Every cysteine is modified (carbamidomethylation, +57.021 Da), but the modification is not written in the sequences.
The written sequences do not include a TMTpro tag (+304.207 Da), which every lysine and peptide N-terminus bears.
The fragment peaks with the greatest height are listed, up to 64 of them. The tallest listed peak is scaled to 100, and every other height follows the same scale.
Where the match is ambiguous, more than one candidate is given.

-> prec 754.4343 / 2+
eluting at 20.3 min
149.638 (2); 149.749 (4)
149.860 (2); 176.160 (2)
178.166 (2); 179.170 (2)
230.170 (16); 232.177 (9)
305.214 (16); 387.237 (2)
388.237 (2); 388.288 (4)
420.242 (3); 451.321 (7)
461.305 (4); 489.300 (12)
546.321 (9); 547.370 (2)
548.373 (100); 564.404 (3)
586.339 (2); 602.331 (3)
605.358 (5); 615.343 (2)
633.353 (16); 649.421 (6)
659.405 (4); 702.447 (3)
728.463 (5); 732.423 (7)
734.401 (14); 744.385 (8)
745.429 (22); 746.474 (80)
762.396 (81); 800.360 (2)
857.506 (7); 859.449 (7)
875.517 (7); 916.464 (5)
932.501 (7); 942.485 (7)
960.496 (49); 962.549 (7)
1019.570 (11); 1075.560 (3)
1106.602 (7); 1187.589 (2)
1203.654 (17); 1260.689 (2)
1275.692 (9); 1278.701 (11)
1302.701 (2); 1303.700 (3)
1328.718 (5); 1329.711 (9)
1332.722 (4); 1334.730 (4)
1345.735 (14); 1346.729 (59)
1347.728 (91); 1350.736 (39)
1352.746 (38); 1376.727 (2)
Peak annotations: y1 451.321, y2 548.373, y3 649.421, y4 746.474, y5 875.517, y6 962.549, y7 1019.570, y8 1106.602, b2 489.300, b3 546.321, b4 633.353, b5 762.396, b6 859.449, b7 960.496, y4-H2O 728.463, y5-H2O 857.506, b4-H2O 615.343, b5-H2O 744.385, b7-H2O 942.485, a2 461.305, a4 605.358, a5 734.401, a7 932.501, prec-H2O++ 745.429, whole tag 305.214
Candidate: PSGSEPTPK
Confidence: 0.99
Mods: only the fixed ones | Theoretical neutral mass: 1506.8539 Da | Precursor error: +0.1 ppm | Share of listed intensity explained: 56% | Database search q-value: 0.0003 | Organism: Mus musculus | Neutral mass: 1506.854 Da | Order not shown by the fragments: none

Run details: Organism: Mus musculus. Conditions of this sample: extract: streptavidin-enriched biotinylated proteins; fraction: fraction 5. Digestion: trypsin. MS/MS fragmentation: HCD.